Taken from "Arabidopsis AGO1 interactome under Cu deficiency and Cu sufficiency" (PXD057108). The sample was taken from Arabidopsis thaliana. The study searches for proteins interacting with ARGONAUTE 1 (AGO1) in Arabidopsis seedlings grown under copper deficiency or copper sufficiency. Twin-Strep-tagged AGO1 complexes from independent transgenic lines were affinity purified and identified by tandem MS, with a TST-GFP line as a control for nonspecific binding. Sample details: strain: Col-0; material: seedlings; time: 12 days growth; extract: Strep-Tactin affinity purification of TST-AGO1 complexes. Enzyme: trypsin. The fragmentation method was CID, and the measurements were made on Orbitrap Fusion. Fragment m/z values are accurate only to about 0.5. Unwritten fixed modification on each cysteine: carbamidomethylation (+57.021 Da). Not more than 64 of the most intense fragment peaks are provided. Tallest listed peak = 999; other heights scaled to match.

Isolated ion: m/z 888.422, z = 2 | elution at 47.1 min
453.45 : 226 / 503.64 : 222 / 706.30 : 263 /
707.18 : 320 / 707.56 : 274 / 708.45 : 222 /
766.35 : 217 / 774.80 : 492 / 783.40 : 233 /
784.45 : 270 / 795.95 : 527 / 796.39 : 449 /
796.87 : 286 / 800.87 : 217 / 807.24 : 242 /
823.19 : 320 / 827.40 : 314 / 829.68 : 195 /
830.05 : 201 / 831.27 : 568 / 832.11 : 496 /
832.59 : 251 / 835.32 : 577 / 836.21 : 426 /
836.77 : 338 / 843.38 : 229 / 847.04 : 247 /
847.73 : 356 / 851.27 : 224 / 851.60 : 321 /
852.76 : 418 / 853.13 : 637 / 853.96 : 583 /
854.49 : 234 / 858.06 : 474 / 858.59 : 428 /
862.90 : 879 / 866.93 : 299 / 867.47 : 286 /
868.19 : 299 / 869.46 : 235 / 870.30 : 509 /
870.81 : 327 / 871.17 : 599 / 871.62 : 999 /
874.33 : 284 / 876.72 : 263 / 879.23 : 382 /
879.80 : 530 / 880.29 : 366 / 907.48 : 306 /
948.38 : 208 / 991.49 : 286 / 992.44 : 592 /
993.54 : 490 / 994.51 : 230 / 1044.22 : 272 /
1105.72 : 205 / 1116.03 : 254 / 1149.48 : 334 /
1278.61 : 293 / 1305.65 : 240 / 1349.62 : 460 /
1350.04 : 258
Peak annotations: 706.30 y6+, 835.32 y7+, 948.38 y8+, 879.80 p-H2O++
Suggested sequence: GNSVADNGLLENSMAQR
Chance of being right: 0.60
Neutral mass: 1774.829 Da